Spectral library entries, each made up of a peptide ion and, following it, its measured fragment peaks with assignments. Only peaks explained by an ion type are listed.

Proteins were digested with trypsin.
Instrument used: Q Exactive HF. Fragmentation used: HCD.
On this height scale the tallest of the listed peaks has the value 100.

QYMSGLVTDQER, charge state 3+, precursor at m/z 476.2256
101.071	32 (a1)
102.055	13 (imm E)
104.053	17 (imm M)
136.075	54 (imm Y)
158.093	5 (y1-NH3)
175.119	58 (y1)
258.144	14 (internal-SGL)
415.194	6 (y3-NH3)
432.217	42 (y3)
547.246	37 (y4)
567.226	7 (b5)
648.294	100 (y5)
747.362	15 (y6)
Estimated confidence: high

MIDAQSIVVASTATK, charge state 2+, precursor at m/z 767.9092
101.071	6 (imm Q)
104.053	22 (imm M)
129.102	15 (y1-H2O)
130.086	6 (y1-NH3)
147.112	8 (y1)
201.123	21 (internal-SI)
217.137	100 (a2)
229.118	8 (internal-ID)
245.131	22 (b2)
248.160	9 (y2)
315.130	8 (internal-DAQ)
360.157	37 (b3)
431.194	8 (b4)
507.279	8 (y5)
578.311	29 (y6)
677.382	25 (y7)
776.451	42 (y8)
889.527	7 (y9)
976.559	42 (y10)
1104.621	18 (y11)
1175.675	7 (y12)
1290.697	32 (y13)
Estimated confidence: high